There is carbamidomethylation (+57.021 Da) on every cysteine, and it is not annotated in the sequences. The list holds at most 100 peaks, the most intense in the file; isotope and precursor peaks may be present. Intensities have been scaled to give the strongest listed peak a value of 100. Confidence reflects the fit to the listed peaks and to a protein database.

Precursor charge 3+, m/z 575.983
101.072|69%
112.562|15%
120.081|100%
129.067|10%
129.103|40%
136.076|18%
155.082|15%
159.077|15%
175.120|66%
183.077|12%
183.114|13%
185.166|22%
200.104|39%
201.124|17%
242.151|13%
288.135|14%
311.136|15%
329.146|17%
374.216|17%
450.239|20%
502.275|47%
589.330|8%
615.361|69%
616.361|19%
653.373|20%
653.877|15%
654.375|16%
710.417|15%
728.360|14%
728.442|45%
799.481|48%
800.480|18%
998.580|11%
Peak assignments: 101.07 is Q immonium, 159.08 is int SA, 175.12 is y1, 183.11 is b2-18, 200.10 is int AQ, 201.12 is b2, 242.15 is int LQ, 311.14 is int AQE-18, 329.15 is int AQE, 374.22 is y3, 502.28 is y4, 615.36 is y5, 616.36 is y5 isotope, 728.36 is b7, 728.44 is y6, 799.48 is y7, 800.48 is y7 isotope, 998.58 is y9
Potential peptides:
* ISAQEAQAQAILQQAR, probability 99%
Molecular formula: C72H124N24O25
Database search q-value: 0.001
Protein's organism: Homo sapiens
Observed mass: 1724.927 Da
Stretches of unproven order: I1-S2, A3-Q7, A8-Q9, Q14-A15

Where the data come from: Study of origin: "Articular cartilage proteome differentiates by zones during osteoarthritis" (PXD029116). Taxonomy: Homo sapiens. Experimental condition: material: articular cartilage; extract: superficial zone. The peptides come from proteins digested with trypsin. Recorded on Q Exactive.